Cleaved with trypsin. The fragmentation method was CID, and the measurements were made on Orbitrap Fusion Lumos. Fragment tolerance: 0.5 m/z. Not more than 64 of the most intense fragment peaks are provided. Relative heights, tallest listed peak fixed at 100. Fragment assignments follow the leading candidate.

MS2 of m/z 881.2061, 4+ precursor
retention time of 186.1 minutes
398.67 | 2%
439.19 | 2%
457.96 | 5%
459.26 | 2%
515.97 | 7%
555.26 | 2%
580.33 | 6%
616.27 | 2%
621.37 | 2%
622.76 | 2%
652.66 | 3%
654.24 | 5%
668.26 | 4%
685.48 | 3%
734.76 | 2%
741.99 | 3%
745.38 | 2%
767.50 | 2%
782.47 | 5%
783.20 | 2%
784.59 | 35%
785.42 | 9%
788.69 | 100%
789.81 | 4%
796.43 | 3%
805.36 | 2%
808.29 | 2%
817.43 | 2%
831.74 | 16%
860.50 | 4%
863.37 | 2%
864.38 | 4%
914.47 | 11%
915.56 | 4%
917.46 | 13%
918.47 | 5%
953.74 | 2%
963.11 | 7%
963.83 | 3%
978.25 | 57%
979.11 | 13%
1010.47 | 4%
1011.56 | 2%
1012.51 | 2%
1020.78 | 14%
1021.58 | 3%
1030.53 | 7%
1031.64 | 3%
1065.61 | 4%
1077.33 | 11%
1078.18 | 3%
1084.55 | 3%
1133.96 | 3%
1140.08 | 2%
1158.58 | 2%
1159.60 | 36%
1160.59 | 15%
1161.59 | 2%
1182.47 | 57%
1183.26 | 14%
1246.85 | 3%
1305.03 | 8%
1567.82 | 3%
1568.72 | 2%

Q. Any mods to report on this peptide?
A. Yes. Modification entry: a TMT 6/10/11-plex tag on the N-terminus, a TMT 6/10/11-plex tag on K14 and oxidation on M24.

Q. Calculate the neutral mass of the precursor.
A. Subtract 1.00728 from the m/z and multiply the result by 4: 3520.795 Da.

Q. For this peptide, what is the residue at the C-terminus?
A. Arginine, written R.

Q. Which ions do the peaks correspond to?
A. 457.96: y8++, 745.38: b5, 784.59: y14++, 788.69: y19+++, 831.74: y20+++, 860.50: b6, 914.47: y8, 915.56: y8 M+1, 917.46: b7, 918.47: b7 M+1, 963.11: y15++, 978.25: b14++, 1020.78: y16++, 1030.53: b8, 1031.64: b8 M+1, 1077.33: y17++, 1159.60: b9, 1160.59: b9 M+1, 1182.47: y19++, 1246.85: y20++, 1567.82: y14, 1568.72: y14 M+1

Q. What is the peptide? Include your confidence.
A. (tmt)-GLTDEDGLEPIIDK(tmt)PPEDSQPLEM(ox)VGPR
Match probability: 99%
Also possible: none

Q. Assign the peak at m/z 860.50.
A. The identity of the m/z 860.50 peak is b6: the first 6 residues (GLTDED), charge 1+.

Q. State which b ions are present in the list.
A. b5, b6, b7, b8, b9 and b14.

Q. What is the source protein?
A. Inter-alpha-trypsin inhibitor heavy chain H1 (Itih1, B2RYM3), residues 607 to 634.

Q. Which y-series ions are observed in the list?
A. y8, y14, y15, y16, y17, y19 and y20.